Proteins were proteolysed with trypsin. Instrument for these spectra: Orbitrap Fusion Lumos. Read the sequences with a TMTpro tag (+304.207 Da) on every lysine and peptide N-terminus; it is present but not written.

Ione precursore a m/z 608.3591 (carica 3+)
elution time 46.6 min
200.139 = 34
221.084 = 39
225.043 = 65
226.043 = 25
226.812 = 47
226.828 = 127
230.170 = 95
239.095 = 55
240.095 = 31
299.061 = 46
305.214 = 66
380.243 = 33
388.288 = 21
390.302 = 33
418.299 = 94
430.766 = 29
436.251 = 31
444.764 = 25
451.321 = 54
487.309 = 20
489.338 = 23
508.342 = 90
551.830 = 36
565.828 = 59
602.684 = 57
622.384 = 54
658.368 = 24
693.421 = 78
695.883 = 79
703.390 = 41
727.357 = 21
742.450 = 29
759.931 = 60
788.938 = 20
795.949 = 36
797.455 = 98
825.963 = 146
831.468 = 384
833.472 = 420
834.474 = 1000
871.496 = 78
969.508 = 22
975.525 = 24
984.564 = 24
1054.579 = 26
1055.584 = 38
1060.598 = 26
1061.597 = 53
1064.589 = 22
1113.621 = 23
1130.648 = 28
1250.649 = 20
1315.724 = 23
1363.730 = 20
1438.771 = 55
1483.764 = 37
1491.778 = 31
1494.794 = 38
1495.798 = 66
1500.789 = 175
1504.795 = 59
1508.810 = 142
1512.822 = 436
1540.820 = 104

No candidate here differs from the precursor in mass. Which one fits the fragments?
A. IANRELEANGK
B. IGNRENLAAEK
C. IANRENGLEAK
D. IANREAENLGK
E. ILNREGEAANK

A, i.e. IANRELEANGK. Match counts for b and y ions: 14 for A, 3 for B, 7 for C, 10 for D and 3 for E.

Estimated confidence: firm
Annotated peaks:
- intact tag, 305.214
- b4++, 380.243
- a1+, 390.302
- b1+, 418.299
- b5-NH3++, 436.251
- b5++, 444.764
- y1+, 451.321
- b2+, 489.338
- y2+, 508.342
- b7++, 565.828
- prec-NH3+++, 602.684
- y3+, 622.384
- b9++, 658.368
- y4+, 693.421
- y10++, 703.390
- b4-NH3+, 742.450
- b5-NH3+, 871.496
- y7+, 1064.589
- b7-NH3+, 1113.621
- b7+, 1130.648
- b9+, 1315.724